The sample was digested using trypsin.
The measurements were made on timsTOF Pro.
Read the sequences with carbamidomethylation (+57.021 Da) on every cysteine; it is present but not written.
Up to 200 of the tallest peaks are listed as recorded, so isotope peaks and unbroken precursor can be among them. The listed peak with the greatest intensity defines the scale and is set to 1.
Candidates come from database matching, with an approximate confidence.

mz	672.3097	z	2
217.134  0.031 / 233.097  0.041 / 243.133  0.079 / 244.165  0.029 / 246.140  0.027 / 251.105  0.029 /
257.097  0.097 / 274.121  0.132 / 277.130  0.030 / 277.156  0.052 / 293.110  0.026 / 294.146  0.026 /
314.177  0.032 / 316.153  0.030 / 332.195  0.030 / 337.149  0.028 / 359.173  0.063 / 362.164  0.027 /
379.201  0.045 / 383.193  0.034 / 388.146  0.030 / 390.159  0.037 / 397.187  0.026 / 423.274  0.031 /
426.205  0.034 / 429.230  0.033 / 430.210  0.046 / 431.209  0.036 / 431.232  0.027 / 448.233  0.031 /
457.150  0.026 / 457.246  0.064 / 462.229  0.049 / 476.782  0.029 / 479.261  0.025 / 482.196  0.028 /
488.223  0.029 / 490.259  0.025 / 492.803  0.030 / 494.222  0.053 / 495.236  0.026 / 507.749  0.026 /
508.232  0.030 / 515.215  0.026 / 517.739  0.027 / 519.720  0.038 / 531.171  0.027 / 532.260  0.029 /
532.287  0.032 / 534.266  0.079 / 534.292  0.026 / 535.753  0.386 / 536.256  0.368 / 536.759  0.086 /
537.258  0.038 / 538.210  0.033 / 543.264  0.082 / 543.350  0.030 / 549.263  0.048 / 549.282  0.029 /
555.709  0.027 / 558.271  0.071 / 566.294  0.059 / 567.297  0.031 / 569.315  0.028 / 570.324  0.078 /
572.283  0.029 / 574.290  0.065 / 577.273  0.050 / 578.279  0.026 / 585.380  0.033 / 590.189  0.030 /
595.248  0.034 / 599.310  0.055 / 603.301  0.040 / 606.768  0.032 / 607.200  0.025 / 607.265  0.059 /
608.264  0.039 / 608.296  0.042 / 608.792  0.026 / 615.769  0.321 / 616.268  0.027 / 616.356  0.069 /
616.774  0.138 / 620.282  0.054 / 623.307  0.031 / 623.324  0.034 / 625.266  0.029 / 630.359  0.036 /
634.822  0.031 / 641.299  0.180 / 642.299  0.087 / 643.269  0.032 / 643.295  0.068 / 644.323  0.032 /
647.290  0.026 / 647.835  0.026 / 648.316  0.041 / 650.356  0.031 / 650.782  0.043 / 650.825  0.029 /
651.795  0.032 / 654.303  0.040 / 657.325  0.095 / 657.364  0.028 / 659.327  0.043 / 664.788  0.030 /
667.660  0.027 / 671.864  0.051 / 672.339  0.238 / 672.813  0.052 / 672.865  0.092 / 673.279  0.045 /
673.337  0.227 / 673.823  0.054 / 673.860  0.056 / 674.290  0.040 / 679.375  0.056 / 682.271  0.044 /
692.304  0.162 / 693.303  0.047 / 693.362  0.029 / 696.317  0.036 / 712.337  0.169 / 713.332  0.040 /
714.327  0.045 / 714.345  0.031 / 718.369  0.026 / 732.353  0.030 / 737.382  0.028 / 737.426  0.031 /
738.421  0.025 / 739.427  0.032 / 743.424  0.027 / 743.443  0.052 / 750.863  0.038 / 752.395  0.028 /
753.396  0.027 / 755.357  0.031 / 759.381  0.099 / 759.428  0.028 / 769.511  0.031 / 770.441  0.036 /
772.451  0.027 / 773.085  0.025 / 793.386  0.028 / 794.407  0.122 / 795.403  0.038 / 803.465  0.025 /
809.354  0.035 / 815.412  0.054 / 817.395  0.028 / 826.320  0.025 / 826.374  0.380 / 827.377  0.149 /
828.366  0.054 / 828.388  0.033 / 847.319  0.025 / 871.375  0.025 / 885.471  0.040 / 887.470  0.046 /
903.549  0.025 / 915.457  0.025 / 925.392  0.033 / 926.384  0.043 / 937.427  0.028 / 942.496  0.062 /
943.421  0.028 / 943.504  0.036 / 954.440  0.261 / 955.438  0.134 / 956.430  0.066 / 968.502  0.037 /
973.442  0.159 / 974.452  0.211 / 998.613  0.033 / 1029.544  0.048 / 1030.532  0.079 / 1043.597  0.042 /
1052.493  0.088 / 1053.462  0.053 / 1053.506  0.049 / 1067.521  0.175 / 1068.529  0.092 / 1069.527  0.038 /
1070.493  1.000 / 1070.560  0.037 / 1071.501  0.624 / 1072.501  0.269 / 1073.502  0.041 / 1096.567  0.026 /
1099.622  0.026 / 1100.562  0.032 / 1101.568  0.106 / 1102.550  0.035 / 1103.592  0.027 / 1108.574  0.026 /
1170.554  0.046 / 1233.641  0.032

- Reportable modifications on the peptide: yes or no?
  No, none.

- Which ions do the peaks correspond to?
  {"379.20": "y(3) +MTK", "494.22": "y(4) +D", "641.30": "y(5) +F", "712.34": "y(6) +A", "826.37": "y(7) +N", "973.44": "y(8) +F", "1070.49": "y(9) +P", "535.75": "y(9)++", "615.77": "y(10)++ +C", "274.12": "b(2) +LC", "809.35": "y(7)-NH3", "956.43": "y(8)-NH3", "1052.49": "y(9)-H2O", "1053.46": "y(9)-NH3", "606.77": "y(10)-H2O++", "607.27": "y(10)-NH3++", "233.10": "int. MT", "359.17": "int. PFN", "430.21": "int. PFNA", "577.27": "int. PFNAF", "692.30": "int. PFNAFD", "536.26": "y(9)++ 13C", "536.76": "y(9)++ 13C2", "537.26": "y(9)++ 13C3", "578.28": "int. PFNAF 13C", "616.27": "y(10)++ 13C", "642.30": "y(5) 13C", "693.30": "int. PFNAFD 13C", "827.38": "y(7) 13C", "828.39": "y(7) 13C2", "1053.51": "y(9)-H2O 13C", "1071.50": "y(9) 13C", "1072.50": "y(9) 13C2", "1073.50": "y(9) 13C3"}

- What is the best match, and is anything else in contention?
  LCPFNAFDMTK - confident

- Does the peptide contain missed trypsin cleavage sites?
  Zero missed sites.

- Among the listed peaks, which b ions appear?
  b2.